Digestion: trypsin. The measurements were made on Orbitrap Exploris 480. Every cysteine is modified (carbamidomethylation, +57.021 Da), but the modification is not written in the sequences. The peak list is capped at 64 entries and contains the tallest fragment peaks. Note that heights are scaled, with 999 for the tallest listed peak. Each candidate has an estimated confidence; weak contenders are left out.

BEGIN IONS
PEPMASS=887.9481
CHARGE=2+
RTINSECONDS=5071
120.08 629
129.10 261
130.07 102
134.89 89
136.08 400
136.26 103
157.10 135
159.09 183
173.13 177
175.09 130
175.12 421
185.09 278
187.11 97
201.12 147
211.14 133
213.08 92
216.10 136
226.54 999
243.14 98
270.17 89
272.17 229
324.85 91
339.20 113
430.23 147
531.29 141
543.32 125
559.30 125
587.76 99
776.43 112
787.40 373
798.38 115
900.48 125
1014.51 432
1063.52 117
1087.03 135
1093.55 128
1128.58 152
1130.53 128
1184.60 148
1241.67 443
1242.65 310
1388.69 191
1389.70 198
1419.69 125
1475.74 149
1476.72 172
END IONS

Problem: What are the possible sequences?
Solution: MAPSFGGINLEDISAPR (0.99)

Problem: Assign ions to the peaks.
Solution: 175.12 -> y1+, 272.17 -> y2+, 430.23 -> y4+, 543.32 -> y5+, 787.40 -> y7+, 900.48 -> y8+, 1014.51 -> y9+, 1184.60 -> y11+, 1241.67 -> y12+, 1388.69 -> y13+, 1475.74 -> y14+, 175.09 -> a2+, 120.08 -> imm F